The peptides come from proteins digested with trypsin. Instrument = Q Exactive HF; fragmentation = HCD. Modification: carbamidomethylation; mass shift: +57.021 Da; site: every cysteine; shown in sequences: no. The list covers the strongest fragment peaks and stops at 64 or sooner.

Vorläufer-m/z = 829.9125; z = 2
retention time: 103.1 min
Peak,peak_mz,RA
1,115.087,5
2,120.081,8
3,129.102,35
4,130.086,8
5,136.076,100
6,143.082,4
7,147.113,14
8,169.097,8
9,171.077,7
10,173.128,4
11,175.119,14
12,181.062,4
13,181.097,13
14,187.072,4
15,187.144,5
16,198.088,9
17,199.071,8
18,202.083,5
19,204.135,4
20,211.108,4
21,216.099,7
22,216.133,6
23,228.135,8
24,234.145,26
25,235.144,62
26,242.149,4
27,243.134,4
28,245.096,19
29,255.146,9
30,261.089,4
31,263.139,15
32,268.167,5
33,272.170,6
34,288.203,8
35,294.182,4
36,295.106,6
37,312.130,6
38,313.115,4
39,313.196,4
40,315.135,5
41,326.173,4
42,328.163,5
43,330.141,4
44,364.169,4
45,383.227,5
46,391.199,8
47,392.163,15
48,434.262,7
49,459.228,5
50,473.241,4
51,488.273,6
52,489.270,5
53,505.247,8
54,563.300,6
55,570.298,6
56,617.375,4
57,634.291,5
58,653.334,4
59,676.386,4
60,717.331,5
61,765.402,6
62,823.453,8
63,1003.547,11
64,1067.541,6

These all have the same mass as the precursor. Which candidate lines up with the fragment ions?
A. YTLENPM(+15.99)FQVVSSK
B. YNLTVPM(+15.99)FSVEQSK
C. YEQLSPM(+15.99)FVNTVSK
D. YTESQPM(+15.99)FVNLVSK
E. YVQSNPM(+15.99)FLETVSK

YVQSNPM(+15.99)FLETVSK, choice E.

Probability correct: 0.99
Annotated peaks: 136.076 -> imm(Y), 235.144 -> a2, 129.102 -> y1-H2O, 234.145 -> y2, 245.096 -> PM(+15.99) internal, 392.163 -> PM(+15.99)F internal, 263.139 -> b2, 147.113 -> y1, 1003.547 -> y9-CH4SO, 198.088 -> QS-H2O internal, 130.086 -> y1-NH3, 120.081 -> imm(F), 505.247 -> PM(+15.99)FL internal, 823.453 -> y7, 228.135 -> VQ internal, 391.199 -> b3, 434.262 -> y4, 216.099 -> QS internal, 312.130 -> QSN-H2O internal, 1067.541 -> y9, 563.300 -> y5, 216.133 -> y2-H2O, 634.291 -> PM(+15.99)FLE internal, 202.083 -> SN internal, 243.134 -> LE internal, 676.386 -> y6, 330.141 -> QSN internal